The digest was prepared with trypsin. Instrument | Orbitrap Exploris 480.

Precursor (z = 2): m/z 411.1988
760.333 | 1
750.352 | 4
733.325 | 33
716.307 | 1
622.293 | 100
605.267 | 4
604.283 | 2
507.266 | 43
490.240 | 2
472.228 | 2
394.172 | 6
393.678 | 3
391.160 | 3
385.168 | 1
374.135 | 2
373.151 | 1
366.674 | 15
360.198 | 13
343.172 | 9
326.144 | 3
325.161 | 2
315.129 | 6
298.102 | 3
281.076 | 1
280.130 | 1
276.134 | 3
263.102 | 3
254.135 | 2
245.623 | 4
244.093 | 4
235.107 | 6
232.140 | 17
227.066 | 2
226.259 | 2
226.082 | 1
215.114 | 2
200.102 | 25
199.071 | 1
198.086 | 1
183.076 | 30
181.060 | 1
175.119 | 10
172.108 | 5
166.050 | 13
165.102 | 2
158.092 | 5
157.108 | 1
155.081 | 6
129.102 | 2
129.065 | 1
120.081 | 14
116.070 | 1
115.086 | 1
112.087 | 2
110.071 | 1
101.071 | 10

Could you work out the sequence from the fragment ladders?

Precursor neutral mass is 820.383 Da (m/z 411.1988, charge state 2+).

The y series goes from the C-terminus, and its starting value is water plus a proton (19.018):
y1 175.119: +156.101 = R
y2 232.140: +57.021 = G
y3 360.198: +128.058 = Q
y4 507.266: +147.068 = F
y5 622.293: +115.027 = D
y6 750.352: +128.059 = Q
Last y -> MH+ (whole peptide): 71.04 = A

We read the b series from the N-terminus, starting from a proton (1.007):
b2 200.102: +199.095 = a gap, perhaps A + Q
b3 315.129: +115.027 = D

It matches AQDFQGR, which is 820.383 Da by calculation.

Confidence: 99%
Matched peaks: 101.07 Q immonium; 112.09 R-NH3 immonium; 120.08 F immonium; 157.11 y1-H2O; 158.09 y1-NH3; 172.11 a2; 175.12 y1; 183.08 b2-NH3; 200.10 b2; 215.11 y2-NH3; 232.14 y2; 235.11 internal-DF-CO; 244.09 internal-QD; 245.62 y4-NH3²⁺; 254.14 y4²⁺; 263.10 internal-DF; 276.13 internal-FQ; 298.10 b3-NH3; 315.13 b3; 343.17 y3-NH3; 360.20 y3; 366.67 y6-H2O²⁺; 391.16 internal-QDF; 490.24 y4-NH3; 507.27 y4; 604.28 y5-H2O; 605.27 y5-NH3; 622.29 y5; 733.33 y6-NH3; 750.35 y6